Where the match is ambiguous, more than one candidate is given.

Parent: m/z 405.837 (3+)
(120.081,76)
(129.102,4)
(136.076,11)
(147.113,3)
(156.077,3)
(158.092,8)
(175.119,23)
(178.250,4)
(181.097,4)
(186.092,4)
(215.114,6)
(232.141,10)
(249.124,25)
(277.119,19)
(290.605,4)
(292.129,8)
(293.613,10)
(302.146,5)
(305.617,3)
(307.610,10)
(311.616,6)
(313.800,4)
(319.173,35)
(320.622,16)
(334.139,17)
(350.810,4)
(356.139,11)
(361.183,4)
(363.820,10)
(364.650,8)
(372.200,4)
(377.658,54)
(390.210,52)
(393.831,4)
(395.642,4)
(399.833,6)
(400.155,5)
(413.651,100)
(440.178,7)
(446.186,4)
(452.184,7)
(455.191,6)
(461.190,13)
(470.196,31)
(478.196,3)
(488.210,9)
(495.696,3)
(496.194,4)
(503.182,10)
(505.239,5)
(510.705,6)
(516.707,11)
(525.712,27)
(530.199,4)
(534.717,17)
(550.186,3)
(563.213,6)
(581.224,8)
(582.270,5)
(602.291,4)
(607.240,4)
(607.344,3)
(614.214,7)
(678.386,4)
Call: FELGEPDASGR, carrying a calcium ion in place of two protons (+37.947 Da) at an undetermined site (90%)
Protein: Sulfide dehydrogenase (Flavoprotein) subunit SudA (Moth_1517, Q2RIB3) | Protein's organism: Moorella thermoacetica
Assigned peaks: y8++ 413.65, imm(F) 120.08, y3 319.17, y9++ 470.20, y10-H2O++ 525.71, a2 249.12, y1 175.12, b2 277.12, y10++ 534.72, y9-H2O++ 461.19, y2 232.14, y5-NH3 488.21, y1-NH3 158.09, b5 614.21, precursor-H2O+++ 399.83, y2-NH3 215.11, y5 505.24, y3-NH3 302.15, y6 602.29, y4-H2O 372.20, y9+++ 313.80

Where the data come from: Organism(s): Moorella thermoacetica ATCC 39073. Sample conditions: strain: ATCC 39073. Enzymatic digestion was performed using trypsin. The instrument was Orbitrap Fusion Lumos, and the fragmentation method was HCD.